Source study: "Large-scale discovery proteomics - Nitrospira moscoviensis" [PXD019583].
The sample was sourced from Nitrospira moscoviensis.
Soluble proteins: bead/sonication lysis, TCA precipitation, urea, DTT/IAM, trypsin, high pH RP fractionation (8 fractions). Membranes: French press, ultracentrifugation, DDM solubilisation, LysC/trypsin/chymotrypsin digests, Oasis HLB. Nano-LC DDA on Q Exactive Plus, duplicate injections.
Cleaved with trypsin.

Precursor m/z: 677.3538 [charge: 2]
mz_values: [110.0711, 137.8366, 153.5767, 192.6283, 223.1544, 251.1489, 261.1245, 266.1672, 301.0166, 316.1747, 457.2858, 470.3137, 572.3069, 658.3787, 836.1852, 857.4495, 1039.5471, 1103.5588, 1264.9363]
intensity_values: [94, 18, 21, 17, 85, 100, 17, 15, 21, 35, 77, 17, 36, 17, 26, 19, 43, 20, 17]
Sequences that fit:
- HLM(ox)VWVN(deam)GKPR	moderate, 75%
Observed mass: 1352.693 Da
Annotated peaks: 110.07 is immonium H, 223.15 is a2, 251.15 is b2, 261.12 is int(LM(ox)), 457.29 is y4, 572.31 is y5, 857.45 is y7, 1103.56 is y9